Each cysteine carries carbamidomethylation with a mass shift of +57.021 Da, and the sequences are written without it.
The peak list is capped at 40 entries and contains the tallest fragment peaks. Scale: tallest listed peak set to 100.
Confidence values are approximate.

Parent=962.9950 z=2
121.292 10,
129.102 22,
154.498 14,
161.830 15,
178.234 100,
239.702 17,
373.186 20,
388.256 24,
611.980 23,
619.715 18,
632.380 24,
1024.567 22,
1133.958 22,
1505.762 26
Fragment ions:
- y4, 388.256
- y6, 632.380
- y9, 1024.567
- y1-H2O, 129.102
Top candidate: KGEMIENVYQTPFGALK, uncertain
Observed mass: 1923.975 Da

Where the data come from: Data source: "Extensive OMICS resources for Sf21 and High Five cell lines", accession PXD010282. Organisms in this study: Spodoptera frugiperda and Trichoplusia ni. Recorded for this sample: strain: High Five; material: cells; extract: tryptic peptides, high pH reversed-phase prefractionated; method: MaxQuant Andromeda peak list, HCD FTMS. Digested with trypsin. Multiply charged fragments may be listed at their singly charged m/z, since the data were charge-deconvoluted.